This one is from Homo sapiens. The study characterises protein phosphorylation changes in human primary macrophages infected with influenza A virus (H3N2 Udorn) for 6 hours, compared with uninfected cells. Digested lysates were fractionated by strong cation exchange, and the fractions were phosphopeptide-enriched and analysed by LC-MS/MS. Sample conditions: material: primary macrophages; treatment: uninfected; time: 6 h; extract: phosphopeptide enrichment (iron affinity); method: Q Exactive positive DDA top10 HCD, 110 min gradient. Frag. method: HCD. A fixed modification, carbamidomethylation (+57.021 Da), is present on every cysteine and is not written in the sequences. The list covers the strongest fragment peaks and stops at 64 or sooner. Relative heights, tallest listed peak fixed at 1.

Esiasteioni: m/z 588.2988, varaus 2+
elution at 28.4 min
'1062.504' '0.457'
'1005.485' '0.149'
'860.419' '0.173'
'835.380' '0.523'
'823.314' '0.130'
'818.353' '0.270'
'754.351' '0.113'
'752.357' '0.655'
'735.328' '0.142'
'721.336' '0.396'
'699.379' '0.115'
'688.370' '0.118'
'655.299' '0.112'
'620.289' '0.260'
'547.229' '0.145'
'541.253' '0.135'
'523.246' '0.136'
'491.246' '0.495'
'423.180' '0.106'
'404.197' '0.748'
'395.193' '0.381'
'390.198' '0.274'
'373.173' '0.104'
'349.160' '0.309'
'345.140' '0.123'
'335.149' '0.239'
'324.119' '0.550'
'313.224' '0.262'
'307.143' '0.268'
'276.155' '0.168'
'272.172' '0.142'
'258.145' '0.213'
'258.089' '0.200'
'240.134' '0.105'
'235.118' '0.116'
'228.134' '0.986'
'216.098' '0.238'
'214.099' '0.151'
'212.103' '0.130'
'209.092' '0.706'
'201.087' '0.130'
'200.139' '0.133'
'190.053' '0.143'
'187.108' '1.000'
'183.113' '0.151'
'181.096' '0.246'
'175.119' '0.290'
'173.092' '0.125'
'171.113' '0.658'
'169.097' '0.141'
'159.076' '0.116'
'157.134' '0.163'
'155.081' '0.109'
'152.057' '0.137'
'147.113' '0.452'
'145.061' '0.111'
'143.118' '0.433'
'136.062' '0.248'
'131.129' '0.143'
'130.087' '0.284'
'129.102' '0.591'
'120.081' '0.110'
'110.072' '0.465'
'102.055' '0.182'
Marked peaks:
b3	228.13
b2	171.11
y1-H2O	129.10
y7	835.38
y4	491.25
y10	1062.50
y1	147.11
a2	143.12
y6	721.34
y1-NH3	130.09
y3	390.20
y7-NH3	818.35
y5	620.29
y2-H2O	258.15
immonium E	102.06
y2	276.16
y9	1005.49
y10-NH3^2	523.25
a3	200.14
NTE internal	345.14
y3-NH3	373.17
Match: IGGLNTETNEK (0.99)
Modifications: none
Mass error: +0.1 ppm
Bond coverage: 10 of 10
Precursor neutral mass: 1174.583 Da
Order not fixed by the main ion series: none